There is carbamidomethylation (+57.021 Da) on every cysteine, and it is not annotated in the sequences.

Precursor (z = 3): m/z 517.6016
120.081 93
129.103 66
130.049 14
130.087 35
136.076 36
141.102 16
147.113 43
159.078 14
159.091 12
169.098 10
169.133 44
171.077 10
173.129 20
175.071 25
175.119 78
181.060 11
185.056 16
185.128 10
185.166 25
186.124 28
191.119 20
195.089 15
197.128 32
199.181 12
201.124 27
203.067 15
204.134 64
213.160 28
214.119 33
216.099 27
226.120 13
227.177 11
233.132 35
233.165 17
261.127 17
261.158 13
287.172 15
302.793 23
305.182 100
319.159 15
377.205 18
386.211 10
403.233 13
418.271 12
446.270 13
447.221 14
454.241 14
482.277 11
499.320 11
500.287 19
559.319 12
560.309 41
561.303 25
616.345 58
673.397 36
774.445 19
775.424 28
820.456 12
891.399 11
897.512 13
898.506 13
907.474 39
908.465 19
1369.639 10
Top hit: DSSQLIPGHGGVLDR 0.99
PTMs: none; Chemical formula: C65H107N21O23; Error: -1.2 ppm; Bond coverage: 7 of 14; Protein match: Phosphatidate cytidylyltransferase (cdsA, B4F264); Species: Proteus mirabilis; Observed mass: 1549.783 Da
Peak labels: 175.071 -> a2+; 175.119 -> y1+; 185.056 -> b2-H2O+; 203.067 -> b2+; 377.205 -> y7++; 403.233 -> y3+; 454.241 -> y9++; 559.319 -> y5+; 616.345 -> y6+; 907.474 -> y9+
Likely also present: VNFILQDGK [z=2] - 147.113 -> y1+; 204.134 -> y2+; 214.119 -> b2+; 319.159 -> y3+; 447.221 -> y4+; 560.309 -> y5+; 820.456 -> y7+

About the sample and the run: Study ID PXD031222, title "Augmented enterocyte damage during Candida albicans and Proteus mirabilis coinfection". Organisms in this study: Candida albicans and Proteus mirabilis HI4320. Recorded for this sample: strain: HI4320; medium: KBM cell culture medium; treatment: none (unconditioned medium); time: 5 h. Peptides were generated by digestion with trypsin. Data were collected on Q Exactive HF.